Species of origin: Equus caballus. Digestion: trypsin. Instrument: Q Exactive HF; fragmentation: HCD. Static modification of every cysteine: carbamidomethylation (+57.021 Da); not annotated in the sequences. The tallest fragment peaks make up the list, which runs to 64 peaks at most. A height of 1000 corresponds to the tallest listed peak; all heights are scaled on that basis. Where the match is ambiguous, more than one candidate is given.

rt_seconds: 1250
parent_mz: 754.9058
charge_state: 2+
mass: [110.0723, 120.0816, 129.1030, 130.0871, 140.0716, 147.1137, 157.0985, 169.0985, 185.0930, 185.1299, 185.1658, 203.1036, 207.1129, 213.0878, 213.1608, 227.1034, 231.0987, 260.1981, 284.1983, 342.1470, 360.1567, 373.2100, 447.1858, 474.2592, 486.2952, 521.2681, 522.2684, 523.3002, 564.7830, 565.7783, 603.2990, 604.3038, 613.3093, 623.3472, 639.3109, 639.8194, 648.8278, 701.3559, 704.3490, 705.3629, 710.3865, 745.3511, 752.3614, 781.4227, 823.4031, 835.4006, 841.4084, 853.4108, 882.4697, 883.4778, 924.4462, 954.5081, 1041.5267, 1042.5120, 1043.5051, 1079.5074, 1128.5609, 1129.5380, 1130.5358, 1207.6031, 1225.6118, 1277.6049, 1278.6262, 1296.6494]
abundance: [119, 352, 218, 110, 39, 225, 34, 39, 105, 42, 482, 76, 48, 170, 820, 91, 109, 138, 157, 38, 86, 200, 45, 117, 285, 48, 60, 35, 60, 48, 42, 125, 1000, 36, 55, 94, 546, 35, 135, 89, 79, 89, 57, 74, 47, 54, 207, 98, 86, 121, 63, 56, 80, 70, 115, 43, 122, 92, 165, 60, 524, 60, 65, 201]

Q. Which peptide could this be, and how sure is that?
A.
1. VLAPSSLHTETPEK (99%)

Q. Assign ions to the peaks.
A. {"147.1137": "y1+", "373.2100": "y3+", "474.2592": "y4+", "603.2990": "y5+", "704.3490": "y6+", "841.4084": "y7+", "1041.5267": "y9+", "521.2681": "y9++", "1128.5609": "y10+", "564.7830": "y10++", "1225.6118": "y11+", "613.3093": "y11++", "1296.6494": "y12+", "648.8278": "y12++", "213.1608": "b2+", "284.1983": "b3+", "129.1030": "y1-H2O+", "130.0871": "y1-NH3+", "823.4031": "y7-H2O+", "1207.6031": "y11-H2O+", "604.3038": "y11-H2O++", "639.8194": "y12-H2O++", "185.1658": "a2+", "157.0985": "internal PS-CO", "169.0985": "internal AP", "185.0930": "internal PS", "185.1299": "internal LA", "203.1036": "internal TE-CO", "213.0878": "internal TE-H2O", "227.1034": "internal PE", "231.0987": "internal TE", "522.2684": "internal PSSLH", "110.0723": "Imm-H"}

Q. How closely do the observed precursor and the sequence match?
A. The mass error is +5.8 ppm, as the calculated m/z is 754.9014.